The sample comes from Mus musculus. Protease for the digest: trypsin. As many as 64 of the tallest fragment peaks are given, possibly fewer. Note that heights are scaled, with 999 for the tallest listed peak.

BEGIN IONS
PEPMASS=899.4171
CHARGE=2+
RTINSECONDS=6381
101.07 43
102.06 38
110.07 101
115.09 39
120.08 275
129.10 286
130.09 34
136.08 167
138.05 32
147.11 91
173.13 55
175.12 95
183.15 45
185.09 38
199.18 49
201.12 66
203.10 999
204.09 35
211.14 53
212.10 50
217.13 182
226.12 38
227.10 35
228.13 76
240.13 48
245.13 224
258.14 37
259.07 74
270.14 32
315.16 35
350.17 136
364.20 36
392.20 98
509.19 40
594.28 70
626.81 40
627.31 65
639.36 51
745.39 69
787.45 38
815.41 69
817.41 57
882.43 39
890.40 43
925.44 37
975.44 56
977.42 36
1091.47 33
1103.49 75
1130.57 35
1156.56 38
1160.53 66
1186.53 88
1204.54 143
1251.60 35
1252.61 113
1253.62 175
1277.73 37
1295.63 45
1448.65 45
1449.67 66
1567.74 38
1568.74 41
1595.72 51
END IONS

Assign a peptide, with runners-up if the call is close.
LNSYSLHC[Carbamidomethyl]QTPFFPS 0.99

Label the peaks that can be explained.
101.07 Imm-Q, 110.07 Imm-H, 120.08 Imm-F, 136.08 Imm-Y, 173.13 SL-CO internal, 185.09 y2-H2O, 201.12 SL internal, 203.10 y2, 217.13 PF-CO internal, 228.13 b2, 245.13 PF internal, 315.16 b3, 350.17 y3, 392.20 PFF internal, 594.28 y5, 815.41 b7, 890.40 prec-H2O++, 975.44 b8, 1103.49 b9, 1186.53 b10-H2O, 1204.54 b10, 1448.65 b12, 1449.67 b12 M+1, 1567.74 a13, 1568.74 a13 M+1, 1595.72 b13

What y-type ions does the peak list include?
y2, y3 and y5.

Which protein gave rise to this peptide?
C-type lectin domain family 2 member D (Clec2d, Q91V08), residues 193 to 207.